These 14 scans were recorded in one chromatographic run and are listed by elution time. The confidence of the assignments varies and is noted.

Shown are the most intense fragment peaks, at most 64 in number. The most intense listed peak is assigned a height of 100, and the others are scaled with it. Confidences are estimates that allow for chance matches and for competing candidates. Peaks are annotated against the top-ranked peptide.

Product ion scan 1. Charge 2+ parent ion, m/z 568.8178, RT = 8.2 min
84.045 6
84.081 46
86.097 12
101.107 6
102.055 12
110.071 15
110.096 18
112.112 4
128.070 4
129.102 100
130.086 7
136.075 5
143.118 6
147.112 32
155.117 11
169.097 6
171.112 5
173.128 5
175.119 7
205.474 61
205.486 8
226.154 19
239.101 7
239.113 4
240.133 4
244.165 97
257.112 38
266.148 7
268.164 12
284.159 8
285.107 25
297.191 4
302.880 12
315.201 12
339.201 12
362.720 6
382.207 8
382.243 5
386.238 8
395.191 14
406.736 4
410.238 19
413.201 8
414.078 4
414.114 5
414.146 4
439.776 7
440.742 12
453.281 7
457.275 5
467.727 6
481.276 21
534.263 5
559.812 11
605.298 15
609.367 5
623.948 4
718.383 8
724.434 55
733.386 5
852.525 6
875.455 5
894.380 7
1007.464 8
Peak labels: 147.112 y1 | 244.165 y2 | 315.201 y3 | 386.238 y4 | 457.275 y5 | 724.434 y8 | 362.720 y8++ | 852.525 y9 | 285.107 b2 | 413.201 b3 | 129.102 y1-H2O | 130.086 y1-NH3 | 226.154 y2-H2O | 297.191 y3-H2O | 395.191 b3-H2O | 733.386 b7-H2O | 875.455 b9-H2O | 128.070 a1 | 257.112 a2 | 559.812 prec-H2O++ | 240.133 int(AAP) | 268.164 int(PAV) | 339.201 int(PAVA) | 410.238 int(PAVAA) | 481.276 int(PAVAAA) | 84.045 immonium E-H2O | 84.081 immonium K-NH3 | 101.107 immonium K | 102.055 immonium E
Candidates:
* (+26.02)-EEKPAVAAAPK [0.85]
Residues the ladder does not order: E1-E2, P4-V6

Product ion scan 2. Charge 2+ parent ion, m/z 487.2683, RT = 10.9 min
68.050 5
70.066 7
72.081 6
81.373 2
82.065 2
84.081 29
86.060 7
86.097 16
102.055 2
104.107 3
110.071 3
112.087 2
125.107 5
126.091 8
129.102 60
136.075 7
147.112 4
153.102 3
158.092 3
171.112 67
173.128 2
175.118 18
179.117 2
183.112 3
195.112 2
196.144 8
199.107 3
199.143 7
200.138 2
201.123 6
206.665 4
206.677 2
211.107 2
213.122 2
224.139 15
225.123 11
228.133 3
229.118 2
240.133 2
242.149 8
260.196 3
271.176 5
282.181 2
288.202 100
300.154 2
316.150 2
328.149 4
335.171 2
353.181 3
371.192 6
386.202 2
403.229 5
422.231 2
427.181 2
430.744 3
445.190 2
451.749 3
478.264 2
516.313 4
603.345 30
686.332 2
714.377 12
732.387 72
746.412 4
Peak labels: 175.118 y1 | 288.202 y2 | 403.229 y3 | 516.313 y4 | 603.345 y5 | 732.387 y6 | 430.744 y7++ | 242.149 b2 | 371.192 b3 | 686.332 b6 | 158.092 y1-NH3 | 271.176 y2-NH3 | 386.202 y3-NH3 | 714.377 y6-H2O | 422.231 y7-NH3++ | 224.139 b2-H2O | 225.123 b2-NH3 | 353.181 b3-H2O | 86.060 a1 | 478.264 prec-H2O++ | 173.128 int(SL-CO) | 183.112 int(SL-H2O) | 201.123 int(SL) | 229.118 int(LD) | 316.150 int(SLD) | 445.190 int(ESLD) | 84.081 immonium K-NH3 | 86.097 immonium L/I | 102.055 immonium E | 112.087 immonium R-NH3
Candidates:
* (+42.01)-AKESLDLR [0.85]
Residues the ladder does not order: none

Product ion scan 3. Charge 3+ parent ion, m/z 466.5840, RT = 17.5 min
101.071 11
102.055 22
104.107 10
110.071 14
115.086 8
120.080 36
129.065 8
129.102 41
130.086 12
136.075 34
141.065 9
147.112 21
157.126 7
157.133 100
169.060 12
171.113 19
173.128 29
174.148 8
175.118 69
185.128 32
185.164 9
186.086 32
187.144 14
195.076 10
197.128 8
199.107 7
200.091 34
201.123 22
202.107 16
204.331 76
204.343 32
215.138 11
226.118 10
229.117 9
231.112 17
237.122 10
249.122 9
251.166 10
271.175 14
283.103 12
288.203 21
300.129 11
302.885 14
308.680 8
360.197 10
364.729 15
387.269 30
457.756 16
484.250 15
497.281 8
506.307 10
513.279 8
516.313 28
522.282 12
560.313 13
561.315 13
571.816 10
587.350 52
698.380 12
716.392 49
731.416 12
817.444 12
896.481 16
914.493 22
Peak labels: 175.118 y1 | 288.203 y2 | 387.269 y3 | 516.313 y4 | 587.350 y5 | 716.392 y6 | 817.444 y7 | 914.493 y8 | 185.128 b2 | 484.250 b5 | 271.175 y2-NH3 | 698.380 y6-H2O | 896.481 y8-H2O | 157.133 a2 | 300.129 int(GQN) | 101.071 immonium Q | 102.055 immonium E
Candidates:
* ALGQNPTQ(+0.98)AEVLR [0.99]
Residues the ladder does not order: A1-L2, G3-N5

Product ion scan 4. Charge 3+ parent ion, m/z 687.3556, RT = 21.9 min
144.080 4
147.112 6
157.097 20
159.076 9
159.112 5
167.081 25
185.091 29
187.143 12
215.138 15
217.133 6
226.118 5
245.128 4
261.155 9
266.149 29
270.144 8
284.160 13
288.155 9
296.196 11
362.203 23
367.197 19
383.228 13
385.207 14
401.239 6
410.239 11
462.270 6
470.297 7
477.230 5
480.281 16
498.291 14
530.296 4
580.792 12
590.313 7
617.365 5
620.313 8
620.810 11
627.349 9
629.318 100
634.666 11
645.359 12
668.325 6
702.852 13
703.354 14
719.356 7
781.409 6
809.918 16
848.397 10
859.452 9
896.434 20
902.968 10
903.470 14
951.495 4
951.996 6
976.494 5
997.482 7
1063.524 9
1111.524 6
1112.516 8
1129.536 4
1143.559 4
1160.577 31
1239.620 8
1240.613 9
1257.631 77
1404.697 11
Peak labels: 809.918 y17++ | 859.452 y18++ | 185.091 b2 | 1239.620 y13-NH3 | 620.313 y13-NH3++ | 167.081 b2-H2O | 157.097 a2 | 620.810 y13-NH3++ isotope | 1240.613 y13-NH3 isotope
Candidates:
* PSSAVPPPAGSVKTSPGSPSPR [0.50]

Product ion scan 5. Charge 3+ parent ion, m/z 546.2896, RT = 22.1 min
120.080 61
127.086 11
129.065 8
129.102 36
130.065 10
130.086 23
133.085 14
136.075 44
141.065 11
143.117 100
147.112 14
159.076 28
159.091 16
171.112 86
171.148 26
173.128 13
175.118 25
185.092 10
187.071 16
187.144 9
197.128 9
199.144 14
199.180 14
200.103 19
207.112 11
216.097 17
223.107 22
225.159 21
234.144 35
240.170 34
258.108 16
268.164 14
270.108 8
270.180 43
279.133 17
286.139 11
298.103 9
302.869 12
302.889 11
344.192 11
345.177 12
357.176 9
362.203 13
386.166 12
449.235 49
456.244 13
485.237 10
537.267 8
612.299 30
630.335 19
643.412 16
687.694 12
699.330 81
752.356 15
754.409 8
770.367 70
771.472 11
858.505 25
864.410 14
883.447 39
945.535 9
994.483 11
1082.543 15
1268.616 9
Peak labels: 147.112 y1 | 234.144 y2 | 362.203 y3 | 449.235 y4 | 612.299 y5 | 699.330 y6 | 770.367 y7 | 883.447 y8 | 1082.543 y10 | 1268.616 y12 | 171.112 b2 | 270.180 b3 | 754.409 b8 | 129.102 y1-H2O | 130.086 y1-NH3 | 344.192 y3-H2O | 345.177 y3-NH3 | 752.356 y7-H2O | 994.483 y9-NH3 | 143.117 a2 | 141.065 int(AS-H2O) | 159.076 int(AS) | 171.148 int(VV-CO) | 187.071 int(N(+0.98)A) | 199.144 int(VV) | 200.103 int(AQ) | 216.097 int(SQ) | 258.108 int(N(+0.98)AA) | 286.139 int(VN(+0.98)A) | 357.176 int(VN(+0.98)AA) | 386.166 int(N(+0.98)AAQ) | 136.075 immonium Y
Candidates:
* AVVVN(+0.98)AAQLASYSQSK [0.90]
* AVVVNAAQ(+0.98)LASYSQSK [0.05]
The peaks do not settle the modification site.
Residues the ladder does not order: A1-V2, N5-A6, A7-Q8

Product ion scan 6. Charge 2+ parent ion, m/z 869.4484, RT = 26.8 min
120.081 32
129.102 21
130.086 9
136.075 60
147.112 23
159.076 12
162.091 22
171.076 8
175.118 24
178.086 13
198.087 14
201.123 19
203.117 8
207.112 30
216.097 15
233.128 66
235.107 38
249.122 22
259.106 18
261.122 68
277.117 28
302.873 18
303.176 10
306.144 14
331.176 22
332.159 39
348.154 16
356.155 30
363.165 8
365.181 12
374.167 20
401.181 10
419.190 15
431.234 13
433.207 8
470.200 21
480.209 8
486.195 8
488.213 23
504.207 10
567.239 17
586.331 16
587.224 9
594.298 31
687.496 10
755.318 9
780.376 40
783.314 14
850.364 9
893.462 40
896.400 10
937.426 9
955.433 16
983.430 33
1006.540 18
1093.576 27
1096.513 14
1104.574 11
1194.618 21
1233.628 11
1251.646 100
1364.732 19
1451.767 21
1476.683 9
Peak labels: 175.118 y1 | 303.176 y2 | 431.234 y3 | 594.298 y4 | 780.376 y5 | 893.462 y6 | 1006.540 y7 | 1093.576 y8 | 1194.618 y9 | 1251.646 y10 | 1364.732 y11 | 1451.767 y12 | 159.076 b2 | 374.167 b4 | 1233.628 y10-H2O | 356.155 b4-H2O | 136.075 immonium Y
Candidates:
* ASQSIGTSILWYQQR [0.75]

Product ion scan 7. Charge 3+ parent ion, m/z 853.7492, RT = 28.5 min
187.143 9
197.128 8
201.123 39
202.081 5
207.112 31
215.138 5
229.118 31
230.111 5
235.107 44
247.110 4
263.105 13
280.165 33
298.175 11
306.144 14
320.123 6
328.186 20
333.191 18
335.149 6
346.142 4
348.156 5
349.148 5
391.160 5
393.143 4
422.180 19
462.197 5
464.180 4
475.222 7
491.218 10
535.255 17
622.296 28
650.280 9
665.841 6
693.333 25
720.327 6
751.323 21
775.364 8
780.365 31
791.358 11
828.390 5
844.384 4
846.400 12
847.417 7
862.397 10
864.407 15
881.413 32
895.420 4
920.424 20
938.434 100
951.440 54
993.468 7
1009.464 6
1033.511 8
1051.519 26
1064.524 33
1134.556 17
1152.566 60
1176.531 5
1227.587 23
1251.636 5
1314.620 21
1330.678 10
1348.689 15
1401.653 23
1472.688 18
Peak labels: -
Candidates: no confident match

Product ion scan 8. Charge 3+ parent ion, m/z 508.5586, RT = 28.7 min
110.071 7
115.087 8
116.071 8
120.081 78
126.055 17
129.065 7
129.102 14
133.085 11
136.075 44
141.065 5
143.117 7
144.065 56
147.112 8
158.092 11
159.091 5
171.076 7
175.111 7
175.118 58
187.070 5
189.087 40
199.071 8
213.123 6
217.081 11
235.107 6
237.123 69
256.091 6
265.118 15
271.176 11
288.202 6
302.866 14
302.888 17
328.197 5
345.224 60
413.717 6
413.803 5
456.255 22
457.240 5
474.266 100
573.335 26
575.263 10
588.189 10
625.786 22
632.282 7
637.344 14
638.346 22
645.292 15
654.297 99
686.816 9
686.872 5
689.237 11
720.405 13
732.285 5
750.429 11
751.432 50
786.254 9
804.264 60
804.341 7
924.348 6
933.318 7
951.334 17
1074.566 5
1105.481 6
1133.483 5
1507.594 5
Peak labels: 175.118 y1 | 288.202 y2 | 345.224 y3 | 474.266 y4 | 573.335 y5 | 720.405 y6 | 575.263 y9++ | 625.786 y10++ | 654.297 y11++ | 217.081 b2 | 689.237 b6 | 804.264 b7 | 951.334 b8 | 158.092 y1-NH3 | 271.176 y2-NH3 | 328.197 y3-NH3 | 456.255 y4-H2O | 457.240 y4-NH3 | 645.292 y11-H2O++ | 199.071 b2-H2O | 256.091 b3-H2O | 786.254 b7-H2O | 933.318 b8-H2O | 189.087 a2 | 187.070 int(EG) | 237.123 int(TY-CO) | 265.118 int(TY) | 120.081 immonium F | 136.075 immonium Y
Candidates:
* DTGTYEDFVEGLR + a sodium ion in place of a proton (+21.982 Da) (site open) [0.90]

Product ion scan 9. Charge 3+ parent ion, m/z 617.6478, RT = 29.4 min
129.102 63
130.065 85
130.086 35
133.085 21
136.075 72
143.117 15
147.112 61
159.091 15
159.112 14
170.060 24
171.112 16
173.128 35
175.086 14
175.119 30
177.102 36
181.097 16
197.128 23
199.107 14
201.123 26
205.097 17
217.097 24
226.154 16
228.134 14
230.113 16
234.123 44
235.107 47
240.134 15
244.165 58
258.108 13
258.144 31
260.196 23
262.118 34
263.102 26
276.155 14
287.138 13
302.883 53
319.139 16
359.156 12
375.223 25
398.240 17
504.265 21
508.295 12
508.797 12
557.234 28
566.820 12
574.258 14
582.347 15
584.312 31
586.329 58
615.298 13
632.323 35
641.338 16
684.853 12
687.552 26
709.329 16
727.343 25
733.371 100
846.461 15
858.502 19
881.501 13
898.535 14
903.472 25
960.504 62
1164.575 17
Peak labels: 147.112 y1 | 276.155 y2 | 375.223 y3 | 504.265 y4 | 632.323 y5 | 733.371 y6 | 846.461 y7 | 903.472 y8 | 960.504 y9 | 1164.575 y11 | 262.118 b2 | 319.139 b3 | 574.258 b6 | 129.102 y1-H2O | 130.086 y1-NH3 | 258.144 y2-H2O | 615.298 y5-NH3 | 557.234 b6-NH3 | 727.343 b8-NH3 | 234.123 a2 | 228.134 int(GIG) | 359.156 int(TQQ(+0.98))
Candidates:
* NFGPTGIGFGGLTQQ(+0.98)VEK [0.98]
Residues the ladder does not order: N1-F2, P4-G6, G8-F9

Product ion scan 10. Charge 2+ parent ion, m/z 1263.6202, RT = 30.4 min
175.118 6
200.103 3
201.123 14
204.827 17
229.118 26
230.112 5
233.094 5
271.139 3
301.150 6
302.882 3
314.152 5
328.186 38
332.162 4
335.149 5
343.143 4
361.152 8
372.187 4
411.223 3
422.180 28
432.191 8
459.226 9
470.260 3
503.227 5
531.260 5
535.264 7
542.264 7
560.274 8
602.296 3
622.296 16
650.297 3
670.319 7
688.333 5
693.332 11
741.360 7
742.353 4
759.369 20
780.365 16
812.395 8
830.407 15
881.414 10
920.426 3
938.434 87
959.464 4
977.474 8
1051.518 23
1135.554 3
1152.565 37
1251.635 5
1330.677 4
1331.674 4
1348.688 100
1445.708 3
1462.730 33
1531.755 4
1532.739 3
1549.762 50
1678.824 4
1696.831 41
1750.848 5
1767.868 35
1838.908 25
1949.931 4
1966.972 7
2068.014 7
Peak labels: 175.118 y1 | 335.149 y2 | 422.180 y3 | 535.264 y4 | 622.296 y5 | 693.332 y6 | 780.365 y7 | 881.414 y8 | 938.434 y9 | 1051.518 y10 | 1152.565 y11 | 1251.635 y12 | 1348.688 y13 | 1462.730 y14 | 1549.762 y15 | 1696.831 y16 | 1767.868 y17 | 1838.908 y18 | 1966.972 y19 | 2068.014 y20 | 229.118 b2 | 328.186 b3 | 459.226 b4 | 560.274 b5 | 688.333 b6 | 759.369 b7 | 830.407 b8 | 977.474 b9 | 920.426 y9-H2O | 1330.677 y13-H2O | 1445.708 y14-NH3 | 1531.755 y15-H2O | 1532.739 y15-NH3 | 1678.824 y16-H2O | 1750.848 y17-NH3 | 1949.931 y19-NH3 | 542.264 b5-H2O | 670.319 b6-H2O | 741.360 b7-H2O | 812.395 b8-H2O | 959.464 b9-H2O | 201.123 a2 | 200.103 int(QA) | 230.112 int(TQ) | 233.094 int(MT) | 271.139 int(QAA) | 301.150 int(TQA) | 314.152 int(VMT-H2O) | 332.162 int(VMT) | 343.143 int(MTQ-H2O) | 361.152 int(MTQ) | 372.187 int(TQAA) | 432.191 int(MTQA) | 1331.674 y13-H2O isotope
Candidates:
* DIVMTQAAFSNPVTLGTSASISC(+57.02)R [0.75]

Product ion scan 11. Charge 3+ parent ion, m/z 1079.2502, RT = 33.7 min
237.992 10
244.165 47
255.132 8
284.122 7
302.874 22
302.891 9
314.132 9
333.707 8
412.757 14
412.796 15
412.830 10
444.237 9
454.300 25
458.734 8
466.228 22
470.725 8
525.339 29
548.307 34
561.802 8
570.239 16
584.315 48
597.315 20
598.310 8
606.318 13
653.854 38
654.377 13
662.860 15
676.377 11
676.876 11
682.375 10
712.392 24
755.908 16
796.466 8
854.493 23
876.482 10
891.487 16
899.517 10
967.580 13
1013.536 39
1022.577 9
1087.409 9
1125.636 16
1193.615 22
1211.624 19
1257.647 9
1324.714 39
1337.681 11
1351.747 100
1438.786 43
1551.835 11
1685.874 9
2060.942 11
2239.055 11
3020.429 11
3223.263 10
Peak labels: 244.165 y2 | 454.300 y4 | 525.339 y5 | 654.377 y6 | 854.493 y8 | 967.580 y9 | 1125.636 y11 | 1351.747 y13 | 676.377 y13++ | 1438.786 y14 | 548.307 b4 | 1013.536 b9 | 1211.624 b11 | 606.318 b11++ | 1324.714 b12 | 662.860 b12++ | 712.392 b13++ | 755.908 b14++ | 1193.615 b11-H2O | 597.315 b11-H2O++ | 653.854 b12-H2O++ | 284.122 int(PEG) | 314.132 int(DPT) | 466.228 int(PPGVD) | 676.876 y13++ isotope
Candidates:
* (+42.01)-KYTLPPGVDPTLVSSSLSPEGTLTVEAPLPK [0.80]

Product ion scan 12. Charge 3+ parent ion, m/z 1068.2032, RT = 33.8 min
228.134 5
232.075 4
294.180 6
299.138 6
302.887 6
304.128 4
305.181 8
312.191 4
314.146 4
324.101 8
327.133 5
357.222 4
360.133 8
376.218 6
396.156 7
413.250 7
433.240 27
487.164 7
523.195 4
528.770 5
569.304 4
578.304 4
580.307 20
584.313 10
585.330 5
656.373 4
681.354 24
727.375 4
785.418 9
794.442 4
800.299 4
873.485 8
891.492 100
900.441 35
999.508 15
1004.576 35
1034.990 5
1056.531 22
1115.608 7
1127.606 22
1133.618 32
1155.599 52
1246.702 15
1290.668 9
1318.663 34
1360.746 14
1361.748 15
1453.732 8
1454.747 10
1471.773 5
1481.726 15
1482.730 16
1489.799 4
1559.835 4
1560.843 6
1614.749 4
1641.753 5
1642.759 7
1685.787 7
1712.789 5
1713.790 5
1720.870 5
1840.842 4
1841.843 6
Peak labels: 305.181 y3 | 376.218 y4 | 433.240 y5 | 580.307 y6 | 681.354 y7 | 794.442 y8 | 891.492 y9 | 1127.606 y11 | 357.222 b3 | 585.330 b5 | 656.373 b6 | 785.418 b7 | 900.441 b8 | 873.485 y9-H2O | 294.180 int(PLT-H2O) | 312.191 int(PLT) | 487.164 int(YYC(+57.02))
Candidates:
* ISRVEAEDLGVYYC(+57.02)FQGSHVPLTFGAGTK picked at isotope +1 [0.90]
Residues the ladder does not order: I1-R3, V4-E5, L9-S18, H19-V20, G27-K29

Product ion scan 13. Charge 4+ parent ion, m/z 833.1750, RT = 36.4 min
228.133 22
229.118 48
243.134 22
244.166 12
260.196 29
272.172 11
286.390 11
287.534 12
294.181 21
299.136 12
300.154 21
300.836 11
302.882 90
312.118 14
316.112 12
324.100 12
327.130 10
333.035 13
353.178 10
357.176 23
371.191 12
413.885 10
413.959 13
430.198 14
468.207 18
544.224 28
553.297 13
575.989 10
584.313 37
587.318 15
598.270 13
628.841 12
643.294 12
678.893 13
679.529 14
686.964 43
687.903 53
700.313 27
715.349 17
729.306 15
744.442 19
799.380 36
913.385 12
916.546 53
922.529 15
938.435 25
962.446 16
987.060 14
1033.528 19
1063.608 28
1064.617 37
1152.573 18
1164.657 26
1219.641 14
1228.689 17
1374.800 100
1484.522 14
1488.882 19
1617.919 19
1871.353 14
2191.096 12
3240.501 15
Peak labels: 260.196 y2 | 916.546 y9 | 1063.608 y10 | 1164.657 y11 | 1374.800 y13 | 687.903 y13++ | 229.118 b2 | 300.154 b3 | 544.224 b5 | 678.893 y13-H2O++ | 316.112 int(AED) | 587.318 int(PLTFGA) | 1064.617 y10 isotope
Candidates:
* VEAEDLGVYYC(+57.02)FQGSHVPLTFGAGTKLELK picked at isotope +1 [0.90]
Residues the ladder does not order: V1-E2, E4-D5, L6-V17, P18-L19, G22-E28, L29-K30

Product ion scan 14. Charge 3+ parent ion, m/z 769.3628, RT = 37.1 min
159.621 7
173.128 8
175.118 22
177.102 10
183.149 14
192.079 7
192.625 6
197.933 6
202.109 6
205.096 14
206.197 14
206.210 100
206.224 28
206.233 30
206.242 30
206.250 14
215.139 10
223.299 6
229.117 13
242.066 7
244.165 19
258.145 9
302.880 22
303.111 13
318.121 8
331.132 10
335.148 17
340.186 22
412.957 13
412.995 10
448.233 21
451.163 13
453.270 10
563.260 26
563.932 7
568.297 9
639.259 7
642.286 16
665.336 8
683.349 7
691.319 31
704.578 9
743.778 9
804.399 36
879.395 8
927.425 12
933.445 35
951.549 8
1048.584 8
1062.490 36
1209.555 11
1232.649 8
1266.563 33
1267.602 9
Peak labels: 175.118 y1 | 335.148 y2 | 448.233 y3 | 563.260 y4 | 691.319 y5 | 804.399 y6 | 933.445 y7 | 1062.490 y8 | 1209.555 y9 | 1266.563 y10 | 303.111 b2 | 642.286 b5 | 927.425 b8 | 318.121 y2-NH3 | 340.186 int(PLE) | 453.270 int(PLEL) | 568.297 int(PLELD)
Candidates:
* C(+71.04)QPLELDGLGFEELQDLC(+57.02)R [0.75]

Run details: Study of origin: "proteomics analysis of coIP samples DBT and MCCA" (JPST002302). The sample is from Mus musculus. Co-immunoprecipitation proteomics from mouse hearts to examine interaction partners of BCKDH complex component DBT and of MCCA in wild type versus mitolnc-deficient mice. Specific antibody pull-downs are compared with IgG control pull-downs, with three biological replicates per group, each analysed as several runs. Recorded for this sample: genotype: wild type; treatment: anti-MCCA antibody pull-down. The sample was digested using trypsin. Precursors were fragmented using HCD; instrument: Q Exactive.